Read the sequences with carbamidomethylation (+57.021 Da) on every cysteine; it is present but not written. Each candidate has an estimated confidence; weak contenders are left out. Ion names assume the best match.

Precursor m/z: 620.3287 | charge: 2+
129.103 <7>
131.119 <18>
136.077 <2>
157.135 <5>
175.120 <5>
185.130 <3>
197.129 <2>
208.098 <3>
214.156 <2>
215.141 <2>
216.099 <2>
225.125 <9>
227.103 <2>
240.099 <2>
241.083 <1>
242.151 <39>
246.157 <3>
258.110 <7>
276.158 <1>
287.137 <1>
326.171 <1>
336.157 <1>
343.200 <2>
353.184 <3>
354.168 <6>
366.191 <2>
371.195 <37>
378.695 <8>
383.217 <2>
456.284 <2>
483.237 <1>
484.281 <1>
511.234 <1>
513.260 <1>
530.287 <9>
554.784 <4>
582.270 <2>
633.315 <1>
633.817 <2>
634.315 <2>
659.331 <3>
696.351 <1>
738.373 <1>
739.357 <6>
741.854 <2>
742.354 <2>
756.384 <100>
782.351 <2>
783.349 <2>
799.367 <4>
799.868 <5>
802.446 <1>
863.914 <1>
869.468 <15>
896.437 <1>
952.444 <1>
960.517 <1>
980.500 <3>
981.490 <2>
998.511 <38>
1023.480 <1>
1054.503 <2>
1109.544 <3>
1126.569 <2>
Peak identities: y1 (175.120); y2 (246.157); y3 (383.217); y4 (530.287); y5 (659.331); y6 (756.384); y6++ (378.695); y7 (869.468); y8 (998.511); y9 (1126.569); b2 (242.151); b3 (371.195); b4 (484.281); y3-NH3 (366.191); y4-NH3 (513.260); y6-H2O (738.373); y6-NH3 (739.357); y8-H2O (980.500); y8-NH3 (981.490); y9-NH3 (1109.544); y9-H2O++ (554.784); b2-NH3 (225.125); b3-H2O (353.184); b3-NH3 (354.168); a2 (214.156); a3 (343.200); a4 (456.284); PE internal (227.103); QE-H2O internal (240.099); QE internal (258.110); PEFH internal (511.234); PEFHA internal (582.270)
Peptide candidates: {"LQEIPEFHAR": "near certain"}
Formula: C56H86N16O16 | Monoisotopic mass: 1238.6408 Da | Precursor mass error: +1.7 ppm | Cleavages seen: 9 of 9 | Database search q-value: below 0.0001 | Source protein: Kinesin-like protein KIF20B isoform X1 (LOC113499871, A0A7E5W7P1) | Protein's organism: Trichoplusia ni | Observed mass: 1238.643 Da | Stretches of unproven order: none

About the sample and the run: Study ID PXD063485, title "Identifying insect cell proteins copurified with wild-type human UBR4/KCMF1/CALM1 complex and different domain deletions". Sample source (organism): Trichoplusia ni. Sample conditions: strain: High Five cells; material: purified recombinant human UBR4/KCMF1/CALM1 complex with copurified insect proteins; extract: HisTrap affinity and size-exclusion purification. Enzymatic digestion was performed using trypsin. Spectra were acquired by HCD fragmentation; the instrument was Orbitrap Exploris 480.